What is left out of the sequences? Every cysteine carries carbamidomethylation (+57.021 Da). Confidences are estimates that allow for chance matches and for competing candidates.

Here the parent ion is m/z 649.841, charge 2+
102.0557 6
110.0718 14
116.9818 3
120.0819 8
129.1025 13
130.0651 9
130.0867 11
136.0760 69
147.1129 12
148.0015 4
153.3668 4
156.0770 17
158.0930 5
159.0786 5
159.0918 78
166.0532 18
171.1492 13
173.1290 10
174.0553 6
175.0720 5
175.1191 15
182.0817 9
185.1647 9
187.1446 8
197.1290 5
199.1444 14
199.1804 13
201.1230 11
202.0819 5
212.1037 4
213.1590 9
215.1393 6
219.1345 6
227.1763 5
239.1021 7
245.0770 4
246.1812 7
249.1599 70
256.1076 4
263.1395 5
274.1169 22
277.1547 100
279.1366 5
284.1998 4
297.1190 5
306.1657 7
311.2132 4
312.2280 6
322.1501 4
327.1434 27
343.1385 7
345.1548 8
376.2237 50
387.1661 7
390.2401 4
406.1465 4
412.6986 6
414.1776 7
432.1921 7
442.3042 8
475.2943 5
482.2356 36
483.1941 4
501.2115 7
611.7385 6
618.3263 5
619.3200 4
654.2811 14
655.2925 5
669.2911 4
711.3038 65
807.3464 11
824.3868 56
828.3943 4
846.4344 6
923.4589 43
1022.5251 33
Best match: YLVVIGGDGSYR - 99%
Calculated mass: 1297.6667 Da | Cleavages seen: 7 of 11 | Measured neutral mass: 1297.667 Da | Cleavage: one end was not made by the enzyme
Fragment annotation: [(136.08, "Imm-Y"), (158.09, "y1-NH3+"), (171.15, "internal-VV-CO"), (175.12, "y1+"), (185.16, "internal-LV-CO"), (199.14, "internal-VV"), (213.16, "internal-LV"), (249.16, "a2+"), (277.15, "b2+"), (312.23, "internal-LVV"), (376.22, "b3+"), (412.70, "y8++"), (475.29, "b4+"), (482.24, "y4+"), (654.28, "y6+"), (711.30, "y7+"), (824.39, "y8+"), (923.46, "y9+"), (1022.53, "y10+")]

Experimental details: Proteolysis was carried out with trypsin. The instrument in this experiment was Q Exactive HF; ions were fragmented by HCD.